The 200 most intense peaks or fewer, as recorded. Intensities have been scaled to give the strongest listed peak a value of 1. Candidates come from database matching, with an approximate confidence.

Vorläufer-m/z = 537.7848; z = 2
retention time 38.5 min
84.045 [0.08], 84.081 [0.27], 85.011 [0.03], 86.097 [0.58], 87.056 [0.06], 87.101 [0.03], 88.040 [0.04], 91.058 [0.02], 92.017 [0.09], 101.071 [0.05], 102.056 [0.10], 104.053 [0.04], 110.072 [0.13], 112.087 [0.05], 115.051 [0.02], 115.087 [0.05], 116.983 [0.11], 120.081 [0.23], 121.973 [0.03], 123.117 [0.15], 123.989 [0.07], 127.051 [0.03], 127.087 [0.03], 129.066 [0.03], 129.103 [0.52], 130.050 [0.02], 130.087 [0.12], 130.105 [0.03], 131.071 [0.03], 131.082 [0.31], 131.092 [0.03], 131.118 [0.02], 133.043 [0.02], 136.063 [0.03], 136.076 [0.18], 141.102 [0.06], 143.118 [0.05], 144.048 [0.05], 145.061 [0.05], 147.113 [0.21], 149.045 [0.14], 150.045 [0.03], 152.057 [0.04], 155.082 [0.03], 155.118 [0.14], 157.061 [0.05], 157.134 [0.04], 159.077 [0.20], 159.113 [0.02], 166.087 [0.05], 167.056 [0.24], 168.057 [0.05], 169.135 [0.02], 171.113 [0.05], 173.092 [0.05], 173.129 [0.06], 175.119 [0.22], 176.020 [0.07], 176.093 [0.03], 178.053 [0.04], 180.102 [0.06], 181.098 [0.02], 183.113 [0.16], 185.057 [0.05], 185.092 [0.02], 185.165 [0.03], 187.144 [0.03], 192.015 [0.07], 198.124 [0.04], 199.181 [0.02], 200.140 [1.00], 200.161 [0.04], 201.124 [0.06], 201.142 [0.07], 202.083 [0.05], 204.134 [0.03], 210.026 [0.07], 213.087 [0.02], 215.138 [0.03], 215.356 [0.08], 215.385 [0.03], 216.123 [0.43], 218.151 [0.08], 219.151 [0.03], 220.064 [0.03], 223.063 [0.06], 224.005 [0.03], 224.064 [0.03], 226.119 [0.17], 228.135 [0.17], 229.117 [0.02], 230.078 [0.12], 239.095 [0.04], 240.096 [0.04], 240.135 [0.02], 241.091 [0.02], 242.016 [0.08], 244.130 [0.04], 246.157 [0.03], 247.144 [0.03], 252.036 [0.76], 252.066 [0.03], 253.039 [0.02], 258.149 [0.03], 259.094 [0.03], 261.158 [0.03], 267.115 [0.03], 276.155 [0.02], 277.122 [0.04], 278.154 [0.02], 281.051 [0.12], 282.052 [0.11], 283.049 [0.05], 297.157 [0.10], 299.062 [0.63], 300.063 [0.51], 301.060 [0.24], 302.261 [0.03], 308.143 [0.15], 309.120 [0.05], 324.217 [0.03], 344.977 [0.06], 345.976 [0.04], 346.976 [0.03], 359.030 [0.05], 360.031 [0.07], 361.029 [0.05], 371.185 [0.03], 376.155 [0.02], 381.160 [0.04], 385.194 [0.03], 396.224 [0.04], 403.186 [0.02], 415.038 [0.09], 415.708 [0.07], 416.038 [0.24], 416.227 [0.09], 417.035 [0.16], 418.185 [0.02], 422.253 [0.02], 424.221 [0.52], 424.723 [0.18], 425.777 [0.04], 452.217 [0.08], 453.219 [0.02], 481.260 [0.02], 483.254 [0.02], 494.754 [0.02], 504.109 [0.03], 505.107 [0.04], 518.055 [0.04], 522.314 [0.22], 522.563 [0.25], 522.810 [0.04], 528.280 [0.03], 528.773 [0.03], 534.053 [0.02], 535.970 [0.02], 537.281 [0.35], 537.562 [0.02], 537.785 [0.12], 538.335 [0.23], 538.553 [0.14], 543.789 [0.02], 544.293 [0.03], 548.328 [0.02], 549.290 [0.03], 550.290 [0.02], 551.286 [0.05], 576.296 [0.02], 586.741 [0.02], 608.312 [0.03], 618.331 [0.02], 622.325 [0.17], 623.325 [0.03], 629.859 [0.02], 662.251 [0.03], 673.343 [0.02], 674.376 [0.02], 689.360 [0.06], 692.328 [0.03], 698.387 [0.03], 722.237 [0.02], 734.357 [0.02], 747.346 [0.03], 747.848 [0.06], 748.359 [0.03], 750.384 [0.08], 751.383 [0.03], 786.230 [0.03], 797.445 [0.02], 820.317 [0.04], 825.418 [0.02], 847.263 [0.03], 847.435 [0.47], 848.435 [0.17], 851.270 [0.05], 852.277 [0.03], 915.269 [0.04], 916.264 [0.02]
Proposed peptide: NIPQAVSSMK - 99%
Formula: C45H79N13O15S
Calculated mass: 1073.5539 Da
Matched intensity: 30%
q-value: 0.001
Protein: D-3-phosphoglycerate dehydrogenase (PDGH, D7FLK7)
Residues: 155-164
Precursor neutral mass: 1073.555 Da
Residues the ladder does not order: N1-I2
Labelled peaks: 200.140 -> a2, 86.097 -> immonium L/I, 129.103 -> y1-H2O, 424.221 -> y8^2, 847.435 -> y8, 84.081 -> immonium K-NH3, 147.113 -> y1, 424.723 -> y8^2 M+1, 848.435 -> y8 M+1, 622.325 -> y6, 228.135 -> b2, 130.087 -> y1-NH3, 537.785 -> precursor^2, 297.157 -> int PQA, 452.217 -> y4, 750.384 -> y7, 84.045 -> immonium Q-NH3, 201.142 -> a2 M+1, 415.708 -> y8-NH3^2, 87.056 -> a1, 101.071 -> immonium Q, 551.286 -> y5, 104.053 -> immonium M, 396.224 -> int PQAV, 130.105 -> y1-H2O M+1, 751.383 -> y7 M+1, 87.101 -> immonium L/I M+1, 623.325 -> y6 M+1, 278.154 -> y2, 453.219 -> y4 M+1, 483.254 -> int PQAVS

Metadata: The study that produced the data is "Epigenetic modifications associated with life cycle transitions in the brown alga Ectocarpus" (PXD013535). The sample was taken from Ectocarpus siliculosus. enzyme=trypsin. Spectra from Q Exactive HF-X, fragmentation method HCD.